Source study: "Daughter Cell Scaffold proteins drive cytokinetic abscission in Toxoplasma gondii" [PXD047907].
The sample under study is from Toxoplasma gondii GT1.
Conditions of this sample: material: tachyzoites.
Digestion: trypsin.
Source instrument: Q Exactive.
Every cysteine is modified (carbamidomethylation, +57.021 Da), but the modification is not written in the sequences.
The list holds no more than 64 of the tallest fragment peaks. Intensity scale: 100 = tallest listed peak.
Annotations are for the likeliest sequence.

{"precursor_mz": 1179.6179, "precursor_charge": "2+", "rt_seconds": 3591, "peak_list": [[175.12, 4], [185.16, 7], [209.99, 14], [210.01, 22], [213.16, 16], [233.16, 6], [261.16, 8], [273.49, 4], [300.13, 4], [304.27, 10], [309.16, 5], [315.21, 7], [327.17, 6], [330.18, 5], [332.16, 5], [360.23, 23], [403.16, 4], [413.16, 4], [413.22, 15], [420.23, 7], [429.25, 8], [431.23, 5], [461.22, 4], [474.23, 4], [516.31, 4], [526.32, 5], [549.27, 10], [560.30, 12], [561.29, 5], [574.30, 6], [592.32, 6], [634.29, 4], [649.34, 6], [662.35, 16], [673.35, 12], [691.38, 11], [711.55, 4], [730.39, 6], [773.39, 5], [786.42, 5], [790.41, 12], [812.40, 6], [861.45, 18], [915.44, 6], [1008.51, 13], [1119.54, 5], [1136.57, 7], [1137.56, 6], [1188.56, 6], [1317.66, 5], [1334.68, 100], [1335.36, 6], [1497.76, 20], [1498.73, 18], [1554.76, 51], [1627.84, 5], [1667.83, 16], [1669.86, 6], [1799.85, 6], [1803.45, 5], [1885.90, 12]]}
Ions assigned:
m/z 185.16: a2
m/z 213.16: b2
m/z 233.16: LF-28 internal
m/z 261.16: LF internal
m/z 309.16: PTQ-18 internal
m/z 327.17: PTQ internal
m/z 332.16: ISM internal
m/z 360.23: b3
m/z 420.23: y3
m/z 474.23: PTQF internal
m/z 549.27: y4
m/z 662.35: y5
m/z 691.38: b6
m/z 773.39: y6-17
m/z 790.41: y6
m/z 861.45: y7
m/z 1008.51: y8
m/z 1119.54: y9-17
m/z 1136.57: y9
m/z 1317.66: y11-17
m/z 1334.68: y11
m/z 1497.76: b13
m/z 1554.76: y13
m/z 1667.83: y14
m/z 1885.90: y16
Top hit: VLFISMLGYPTQFAQLECLK (firm, 99%)
Chemical formula: C110H172N24O29S2; Monoisotopic mass: 2357.2163 Da; Mass error: +2.1 ppm; Intensity explained: 60%; Cleavages seen: 13 of 19; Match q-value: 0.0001